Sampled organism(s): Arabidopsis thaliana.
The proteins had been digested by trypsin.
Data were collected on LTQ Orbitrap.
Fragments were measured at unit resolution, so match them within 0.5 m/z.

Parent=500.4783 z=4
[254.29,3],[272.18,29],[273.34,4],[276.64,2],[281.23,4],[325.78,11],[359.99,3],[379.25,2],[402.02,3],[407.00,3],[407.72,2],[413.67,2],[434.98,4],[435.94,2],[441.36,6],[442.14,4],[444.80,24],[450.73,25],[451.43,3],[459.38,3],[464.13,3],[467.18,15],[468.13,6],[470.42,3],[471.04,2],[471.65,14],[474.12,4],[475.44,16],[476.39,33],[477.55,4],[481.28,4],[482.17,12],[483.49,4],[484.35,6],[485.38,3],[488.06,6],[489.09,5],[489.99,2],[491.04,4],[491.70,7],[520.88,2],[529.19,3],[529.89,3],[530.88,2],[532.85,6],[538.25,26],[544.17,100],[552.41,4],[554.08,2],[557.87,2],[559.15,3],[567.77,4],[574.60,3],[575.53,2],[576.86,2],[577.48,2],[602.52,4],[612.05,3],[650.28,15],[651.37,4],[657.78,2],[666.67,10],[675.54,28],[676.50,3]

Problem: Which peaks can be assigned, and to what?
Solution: 544.17 is b14-H3PO4^3; 476.39 is parent-H3PO4^4; 272.18 is y2; 675.54 is b11^2; 450.73 is b11^3; 650.28 is y5; 482.17 is b4; 325.78 is y5^2; 666.67 is b11-H2O^2 or b11-NH3^2; 651.37 is y5 M+1

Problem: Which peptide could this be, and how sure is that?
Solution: IRPDTYHNHSQPNS[Phospho]PR
Chance of being right: 0.98
Other candidates: none found